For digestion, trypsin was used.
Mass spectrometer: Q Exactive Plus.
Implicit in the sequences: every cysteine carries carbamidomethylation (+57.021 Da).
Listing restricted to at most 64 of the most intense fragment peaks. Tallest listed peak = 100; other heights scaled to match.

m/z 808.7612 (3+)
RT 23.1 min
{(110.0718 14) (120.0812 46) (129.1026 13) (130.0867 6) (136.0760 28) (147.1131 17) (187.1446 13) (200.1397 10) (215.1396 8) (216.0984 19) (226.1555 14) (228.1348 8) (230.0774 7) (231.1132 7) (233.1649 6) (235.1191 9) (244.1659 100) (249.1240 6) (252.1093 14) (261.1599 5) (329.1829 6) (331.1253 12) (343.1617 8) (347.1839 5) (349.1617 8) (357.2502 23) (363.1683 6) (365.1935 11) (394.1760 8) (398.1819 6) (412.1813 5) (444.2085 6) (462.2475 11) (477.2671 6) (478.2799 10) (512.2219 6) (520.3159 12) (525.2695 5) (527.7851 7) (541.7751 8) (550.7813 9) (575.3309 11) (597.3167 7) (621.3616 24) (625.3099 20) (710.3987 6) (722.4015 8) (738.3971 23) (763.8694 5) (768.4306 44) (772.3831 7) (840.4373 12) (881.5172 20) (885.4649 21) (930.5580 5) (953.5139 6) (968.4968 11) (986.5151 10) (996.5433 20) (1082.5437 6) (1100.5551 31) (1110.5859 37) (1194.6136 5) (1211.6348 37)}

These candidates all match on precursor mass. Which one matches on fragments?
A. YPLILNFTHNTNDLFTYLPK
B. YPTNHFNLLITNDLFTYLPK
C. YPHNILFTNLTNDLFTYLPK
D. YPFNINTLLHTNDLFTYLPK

The peptide is YPHNILFTNLTNDLFTYLPK (C). How many b and y ions does each candidate match? 11 for A, 13 for B, 19 for C and 11 for D.

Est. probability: 99%
Peak annotations: y1 at 147.1131, y2 at 244.1659, y3 at 357.2502, y4 at 520.3159, y5 at 621.3616, y6 at 768.4306, y7 at 881.5172, y8 at 996.5433, y9 at 1110.5859, y10 at 1211.6348, b3 at 398.1819, b4 at 512.2219, b5 at 625.3099, b6 at 738.3971, b7 at 885.4649, b8 at 986.5151, b9 at 1100.5551, b9²⁺ at 550.7813, b13²⁺ at 772.3831, y1-H2O at 129.1026, y1-NH3 at 130.0867, y2-H2O at 226.1555, y10-NH3 at 1194.6136, y10-H2O²⁺ at 597.3167, b8-H2O at 968.4968, b9-H2O at 1082.5437, b9-H2O²⁺ at 541.7751, b13-NH3²⁺ at 763.8694, a6 at 710.3987, LT-CO internal at 187.1446, NI-CO internal at 200.1397, LT internal at 215.1396, TN internal at 216.0984, NI internal at 228.1348, ND internal at 230.0774, FT-H2O internal at 231.1132, LF-CO internal at 233.1649, PH internal at 235.1191, FT internal at 249.1240, HN internal at 252.1093, LF internal at 261.1599, TNL internal at 329.1829, TND internal at 331.1253, NDL internal at 343.1617, PHN internal at 349.1617, FTN internal at 363.1683, HNI internal at 365.1935, LTND internal at 444.2085, PHNI internal at 462.2475, HNIL internal at 478.2799, LFTY internal at 525.2695, PHNIL internal at 575.3309, PHNILF internal at 722.4015, immonium H at 110.0718, immonium F at 120.0812, immonium Y at 136.0760